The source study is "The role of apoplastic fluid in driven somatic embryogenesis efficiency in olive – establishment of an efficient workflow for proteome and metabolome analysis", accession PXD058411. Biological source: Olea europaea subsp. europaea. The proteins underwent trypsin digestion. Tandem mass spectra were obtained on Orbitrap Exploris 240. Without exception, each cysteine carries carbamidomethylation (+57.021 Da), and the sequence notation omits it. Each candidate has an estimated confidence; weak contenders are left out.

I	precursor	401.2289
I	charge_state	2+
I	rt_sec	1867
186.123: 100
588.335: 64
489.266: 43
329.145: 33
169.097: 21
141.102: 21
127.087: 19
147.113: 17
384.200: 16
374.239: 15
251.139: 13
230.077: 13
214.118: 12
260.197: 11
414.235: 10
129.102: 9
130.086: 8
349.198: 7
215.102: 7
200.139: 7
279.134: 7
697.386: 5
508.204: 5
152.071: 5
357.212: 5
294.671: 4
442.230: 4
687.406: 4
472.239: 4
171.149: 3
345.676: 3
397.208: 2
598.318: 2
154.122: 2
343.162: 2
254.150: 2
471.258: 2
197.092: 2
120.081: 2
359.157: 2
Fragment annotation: 129.10: y1-H2O | 130.09: y1-NH3 | 147.11: y1 | 186.12: a2 | 197.09: b2-NH3 | 214.12: b2 | 215.10: internal VD | 230.08: internal DN | 260.20: y2 | 294.67: y5²⁺ | 329.15: internal VDN | 343.16: internal DNI | 357.21: y3-NH3 | 374.24: y3 | 442.23: internal VDNI | 471.26: y4-H2O | 472.24: y4-NH3 | 489.27: y4 | 588.34: y5 | 687.41: y6
Proposed sequence: NVVDNIK
Confidence: 0.99
Elemental formula: C34H60N10O12; Theoretical neutral mass: 800.4392 Da; Intensity explained: 70%; Bond coverage: 6 of 6; Observed mass: 800.443 Da